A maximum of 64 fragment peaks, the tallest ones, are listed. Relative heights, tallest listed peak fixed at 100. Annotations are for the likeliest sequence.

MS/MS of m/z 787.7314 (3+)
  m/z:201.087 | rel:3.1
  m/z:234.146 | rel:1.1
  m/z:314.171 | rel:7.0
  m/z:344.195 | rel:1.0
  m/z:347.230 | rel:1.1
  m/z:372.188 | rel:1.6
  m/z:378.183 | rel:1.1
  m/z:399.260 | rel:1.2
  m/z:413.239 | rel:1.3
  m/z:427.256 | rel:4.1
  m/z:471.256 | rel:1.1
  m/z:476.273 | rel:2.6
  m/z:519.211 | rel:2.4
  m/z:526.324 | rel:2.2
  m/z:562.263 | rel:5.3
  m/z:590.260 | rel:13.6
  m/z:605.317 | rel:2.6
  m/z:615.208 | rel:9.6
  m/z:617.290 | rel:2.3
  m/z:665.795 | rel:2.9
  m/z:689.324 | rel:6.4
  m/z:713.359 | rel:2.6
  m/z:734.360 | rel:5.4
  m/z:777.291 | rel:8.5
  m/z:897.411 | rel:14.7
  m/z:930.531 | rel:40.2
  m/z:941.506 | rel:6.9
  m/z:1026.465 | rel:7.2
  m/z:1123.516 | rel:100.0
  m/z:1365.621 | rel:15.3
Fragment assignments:
234.146	y2
347.230	y3
476.273	y4
605.317	y5
734.360	y6
1026.465	y8
1123.516	y9
562.263	y9(2+)
1365.621	y11
201.087	b2
314.171	b3
427.256	b4
526.324	b5
617.290	y10-H2O(2+)
399.260	a4
372.188	internal-VSQG
519.211	internal-PEYE
777.291	internal-PEYEEE
Peptide: AELLVSQGVVNQPEYEEEISK
Chance of being right: 0.99
Chemical formula: C103H165N25O38
Theoretical neutral mass: 2360.1747 Da
Matched intensity: 63%
From protein: 2-oxoglutarate dehydrogenase complex component E1 (OGDH, Q02218)
Position in protein: 541-561
Species: Homo sapiens
Precursor neutral mass: 2360.172 Da
Specificity: one end was not made by the enzyme
Order taken from the database: A1-E2, S6-V10, N11-Q12, E14-Y15, S20-K21

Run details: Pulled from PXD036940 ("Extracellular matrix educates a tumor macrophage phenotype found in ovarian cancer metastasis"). The sample material stems from Homo sapiens. Sample details: clinical group: ovarian cancer metastasis; extract: ECM enrichment, urea solubilization, trypsin digest. Protein digestion was performed with trypsin. The mass spectrometer was Q Exactive.